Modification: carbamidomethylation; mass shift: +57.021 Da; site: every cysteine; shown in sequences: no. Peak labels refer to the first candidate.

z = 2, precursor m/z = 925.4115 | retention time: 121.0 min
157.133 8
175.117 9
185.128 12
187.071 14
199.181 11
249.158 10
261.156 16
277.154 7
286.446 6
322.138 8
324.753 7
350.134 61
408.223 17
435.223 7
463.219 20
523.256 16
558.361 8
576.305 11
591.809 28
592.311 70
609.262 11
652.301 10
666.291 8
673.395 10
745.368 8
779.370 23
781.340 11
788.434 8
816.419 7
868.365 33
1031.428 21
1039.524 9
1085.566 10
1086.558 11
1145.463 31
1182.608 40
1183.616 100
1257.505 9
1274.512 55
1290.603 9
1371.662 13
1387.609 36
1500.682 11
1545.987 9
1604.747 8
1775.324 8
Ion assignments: b2 (187.071); int(YL-CO) (249.158); y2 (261.156); int(YL) (277.154); a3 (322.138); b3 (350.134); y3 (408.223); a4 (435.223); b4 (463.219); y4 (523.256); b5 (576.305); y5 (652.301); y6 (781.340); y7 (868.365); y8 (1031.428); y9 (1145.463); y10-NH3 (1257.505); y10 (1274.512); y11 (1387.609); y12 (1500.682)
Suggested sequence: GEYLLENYSEEDFNK
Probability: 0.99
Mods: none; Elemental formula: C82H116N18O31; Calculated monoisotopic mass: 1848.8054 Da; Error: +1.7 ppm; Explained intensity: 47%; Backbone bonds with an ion: 12 of 14; Source protein: Ribonucleoside-diphosphate reductase subunit alpha (nrdA, O66503); Precursor neutral mass: 1848.808 Da; Termini: one end was not made by the enzyme; Residues whose order the peaks leave open: G1-E2, N14-K15

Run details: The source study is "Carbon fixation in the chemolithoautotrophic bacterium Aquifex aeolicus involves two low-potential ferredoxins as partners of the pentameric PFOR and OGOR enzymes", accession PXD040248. The sample material stems from Aquifex aeolicus. The sample: strain: VF5; material: cells; medium: SME mineral medium with thiosulfate under H2/CO2; time: late exponential phase; extract: total protein extract (5% SDS), S-Trap digestion. The digestion used trypsin. MS instrument: Q Exactive | fragmentation: HCD.